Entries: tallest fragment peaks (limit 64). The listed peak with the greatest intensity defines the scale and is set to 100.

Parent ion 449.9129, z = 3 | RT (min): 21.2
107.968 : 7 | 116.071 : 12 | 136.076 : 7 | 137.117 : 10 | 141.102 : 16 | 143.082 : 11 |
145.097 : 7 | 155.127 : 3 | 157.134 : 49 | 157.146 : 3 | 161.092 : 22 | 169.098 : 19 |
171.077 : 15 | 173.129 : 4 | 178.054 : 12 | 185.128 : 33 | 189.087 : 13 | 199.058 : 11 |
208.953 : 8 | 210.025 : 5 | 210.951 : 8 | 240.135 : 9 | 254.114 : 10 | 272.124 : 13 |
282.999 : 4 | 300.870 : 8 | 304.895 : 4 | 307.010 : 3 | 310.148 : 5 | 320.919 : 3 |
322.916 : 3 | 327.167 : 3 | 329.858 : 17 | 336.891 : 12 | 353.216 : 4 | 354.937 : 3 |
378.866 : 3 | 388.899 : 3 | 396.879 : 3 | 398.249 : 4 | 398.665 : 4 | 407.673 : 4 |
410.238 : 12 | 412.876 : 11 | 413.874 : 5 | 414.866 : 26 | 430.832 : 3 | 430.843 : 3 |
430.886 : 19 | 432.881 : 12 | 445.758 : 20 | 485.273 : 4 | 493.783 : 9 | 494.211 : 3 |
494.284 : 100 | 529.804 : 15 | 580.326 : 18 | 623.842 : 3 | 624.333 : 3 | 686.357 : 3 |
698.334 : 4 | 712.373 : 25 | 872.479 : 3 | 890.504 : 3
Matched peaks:
- y(1), 185.128
- y(7) 2+, 410.238
- y(8), 890.504
- y(8) 2+, 445.758
- y(9) 2+, 494.284
- y(10) 2+, 529.804
- y(11) 2+, 580.326
- y(12) 2+, 623.842
- b(2), 189.087
- y(9)-H2O 2+, 485.273
- b(2)-H2O, 171.077
- b(3)-H2O, 272.124
- a(2), 161.092
- internal APA, 240.135
- internal PAAS, 327.167
Peptide: TSTAPAASPNVR(+10)R(+10) (confidence 99%)
Molecular formula: C42[13C]12H94N12[15N]8O19
Precursor error: -0.1 ppm
Explained intensity: 40%
Cleavages seen: 7 of 12
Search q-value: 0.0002
Protein: Pyruvate carboxylase, mitochondrial (PC, P11498)
Protein positions: 19-31
Measured neutral mass: 1346.717 Da
Order taken from the database: A7-R12

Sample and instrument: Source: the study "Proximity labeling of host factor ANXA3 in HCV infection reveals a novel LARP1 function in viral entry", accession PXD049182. Sample details: organism: Homo sapiens; hepatitis C virus; strain: Huh7.5; material: cell lysate streptavidin pull-down; extract: biotinylated proteins, streptavidin enrichment, in-gel trypsin digest. Proteins were proteolysed with trypsin. Fragmentation: HCD; instrument: Q Exactive.